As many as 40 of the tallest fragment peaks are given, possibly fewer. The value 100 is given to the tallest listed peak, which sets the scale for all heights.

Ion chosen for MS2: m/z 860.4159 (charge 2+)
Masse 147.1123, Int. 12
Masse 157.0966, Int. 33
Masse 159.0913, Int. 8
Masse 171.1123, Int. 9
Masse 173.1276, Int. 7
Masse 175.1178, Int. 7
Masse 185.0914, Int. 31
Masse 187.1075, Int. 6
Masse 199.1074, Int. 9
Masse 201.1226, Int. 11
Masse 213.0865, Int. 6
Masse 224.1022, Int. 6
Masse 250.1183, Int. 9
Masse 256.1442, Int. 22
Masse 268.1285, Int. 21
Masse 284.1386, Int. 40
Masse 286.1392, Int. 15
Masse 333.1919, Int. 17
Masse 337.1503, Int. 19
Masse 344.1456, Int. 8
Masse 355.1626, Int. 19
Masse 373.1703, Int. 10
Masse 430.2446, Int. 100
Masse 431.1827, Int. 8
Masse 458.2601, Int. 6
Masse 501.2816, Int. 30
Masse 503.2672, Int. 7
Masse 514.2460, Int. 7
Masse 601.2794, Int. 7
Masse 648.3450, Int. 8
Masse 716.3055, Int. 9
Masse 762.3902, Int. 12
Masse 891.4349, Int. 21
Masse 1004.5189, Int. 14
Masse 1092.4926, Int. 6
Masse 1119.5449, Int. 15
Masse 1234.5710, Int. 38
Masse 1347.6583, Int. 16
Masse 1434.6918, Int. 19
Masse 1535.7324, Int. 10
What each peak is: 147.1123 [y1 +K], 333.1919 [y2 +W], 430.2446 [y3 +P], 501.2816 [y4 +A], 648.3450 [y5 +F], 762.3902 [y6 +N], 891.4349 [y7 +E], 1004.5189 [y8 +I], 1119.5449 [y9 +D], 1234.5710 [y10 +D], 1347.6583 [y11 +L], 1434.6918 [y12 +S], 1535.7324 [y13 +T], 185.0914 [b2 +SP], 286.1392 [b3 +T], 373.1703 [b4 +S], 601.2794 [b6 +LD], 716.3055 [b7 +D], 268.1285 [b3-H2O], 355.1626 [b4-H2O], 157.0966 [a2], 171.1123 [internal PT-CO], 173.1276 [internal SL-CO], 199.1074 [internal PT], 201.1226 [internal SL], 256.1442 [internal PW-CO], 284.1386 [internal PW], 344.1456 [internal LDD], 514.2460 [internal PTSLD], 159.0913 [imm(W)]
Leading candidate: SPTSLDDIENFAPWK 99%
Theoretical neutral mass: 1718.8152 Da; Bonds covered: 13 of 14; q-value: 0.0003

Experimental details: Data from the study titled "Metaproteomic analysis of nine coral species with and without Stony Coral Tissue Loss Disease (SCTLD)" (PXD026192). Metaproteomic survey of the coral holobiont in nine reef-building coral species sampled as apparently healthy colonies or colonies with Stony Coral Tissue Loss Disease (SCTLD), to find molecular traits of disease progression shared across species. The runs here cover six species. Sample details: organism: Dichocoenia stokesii; material: coral nubbin (tissue with skeleton). The sample was digested using trypsin. Instrument for these spectra: Orbitrap Fusion Lumos.